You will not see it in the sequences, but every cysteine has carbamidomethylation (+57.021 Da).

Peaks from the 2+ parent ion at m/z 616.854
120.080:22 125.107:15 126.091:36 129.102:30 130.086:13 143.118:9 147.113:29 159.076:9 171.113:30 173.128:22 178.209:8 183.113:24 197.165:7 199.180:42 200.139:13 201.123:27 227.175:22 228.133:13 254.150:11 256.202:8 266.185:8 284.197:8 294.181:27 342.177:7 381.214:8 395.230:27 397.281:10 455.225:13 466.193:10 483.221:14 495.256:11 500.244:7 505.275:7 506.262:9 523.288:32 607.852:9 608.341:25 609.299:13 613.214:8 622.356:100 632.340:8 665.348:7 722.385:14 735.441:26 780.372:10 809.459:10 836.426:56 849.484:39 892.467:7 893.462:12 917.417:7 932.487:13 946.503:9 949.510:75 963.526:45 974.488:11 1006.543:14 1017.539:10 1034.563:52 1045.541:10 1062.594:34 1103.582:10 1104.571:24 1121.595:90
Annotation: imm F 120.080 | y1-H2O+ 129.102 | y1-NH3+ 130.086 | a1+ 143.118 | y1+ 147.113 | b1+ 171.113 | a2+ 256.202 | b2-H2O+ 266.185 | b2+ 284.197 | y2+ 294.181 | internal NLN 342.177 | y3+ 381.214 | b3+ 397.281 | y4+ 495.256 | y9-NH3++ 523.288 | p-H2O++ 607.852 | p-NH3++ 608.341 | y5+ 609.299 | y6+ 722.385 | y7+ 836.426 | y8-NH3+ 932.487 | y8+ 949.510 | y9+ 1062.594
Candidate peptides:
1. (ac)-KLINLNNSFK | fairly high, 90%
Mods: acetylation on the N-terminus; Formula: C56H93N15O16; Calculated mass: 1231.6925 Da; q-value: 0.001; Species: Flavobacterium johnsoniae

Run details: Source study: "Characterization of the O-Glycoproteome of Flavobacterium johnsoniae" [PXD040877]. The sample originates from Flavobacterium johnsoniae UW101. Experimental condition: strain: UW101; extract: SDS-PAGE gel bands, trypsin digest. Cleavage enzyme: trypsin. The measurements were made on Orbitrap Fusion Lumos.